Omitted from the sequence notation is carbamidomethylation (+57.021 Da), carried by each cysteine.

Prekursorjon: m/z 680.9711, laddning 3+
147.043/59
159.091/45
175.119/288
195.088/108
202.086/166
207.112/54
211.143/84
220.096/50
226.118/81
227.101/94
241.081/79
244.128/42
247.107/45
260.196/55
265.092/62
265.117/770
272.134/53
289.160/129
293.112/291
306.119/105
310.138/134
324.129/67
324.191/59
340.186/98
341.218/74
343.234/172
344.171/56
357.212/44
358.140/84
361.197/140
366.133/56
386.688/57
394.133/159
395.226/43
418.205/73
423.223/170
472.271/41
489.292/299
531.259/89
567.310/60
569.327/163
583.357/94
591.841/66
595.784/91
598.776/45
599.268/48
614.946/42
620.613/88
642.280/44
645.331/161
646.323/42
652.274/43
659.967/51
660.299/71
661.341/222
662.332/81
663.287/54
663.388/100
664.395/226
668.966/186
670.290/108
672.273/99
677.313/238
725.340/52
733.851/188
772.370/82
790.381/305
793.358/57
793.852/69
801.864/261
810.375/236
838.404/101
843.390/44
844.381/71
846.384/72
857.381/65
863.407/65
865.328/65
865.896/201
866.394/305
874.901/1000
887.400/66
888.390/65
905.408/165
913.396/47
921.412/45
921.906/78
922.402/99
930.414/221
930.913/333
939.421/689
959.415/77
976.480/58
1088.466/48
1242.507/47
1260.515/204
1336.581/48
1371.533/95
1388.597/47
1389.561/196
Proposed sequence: YEEH[Oxidation]LYERDEGDKWR, 0.90
Modified residues: oxidation on H4; Chemical formula: C89H125N25O31; Calculated mass: 2039.8973 Da; Mass error: -2.9 ppm; Share of listed intensity explained: 54%; Cleavages seen: 13 of 14; From protein: Glutathione S-transferase class-mu 26 kDa isozyme (P08515); Location: 28-42; Species: Schistosoma japonicum; Neutral mass: 2039.891 Da; Order not shown by the fragments: G11-D12
Annotation: 175.119 y1; 361.197 y2; 489.292 y3; 661.341 y5; 790.381 y6; 905.408 y7; 531.259 y8++; 595.784 y9++; 677.313 y10++; 733.851 y11++; 810.375 y12++; 874.901 y13++; 939.421 y14++; 293.112 b2; 344.171 y2-NH3; 772.370 y6-H2O; 386.688 y6-H2O++; 887.400 y7-H2O; 888.390 y7-NH3; 1336.581 y10-NH3; 725.340 y11-NH3++; 801.864 y12-NH3++; 865.896 y13-H2O++; 866.394 y13-NH3++; 930.414 y14-H2O++; 930.913 y14-NH3++; 265.117 a2; 244.128 int(DK); 272.134 int(RD); 159.091 imm W

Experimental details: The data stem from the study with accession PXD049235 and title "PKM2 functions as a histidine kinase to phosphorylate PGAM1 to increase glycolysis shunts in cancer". The sample analysed here came from Homo sapiens. Sample conditions: strain: A549; material: cells; extract: PGAM1 immunoprecipitate, in-gel digest. Protease used: trypsin. Acquired on Q Exactive HF with HCD.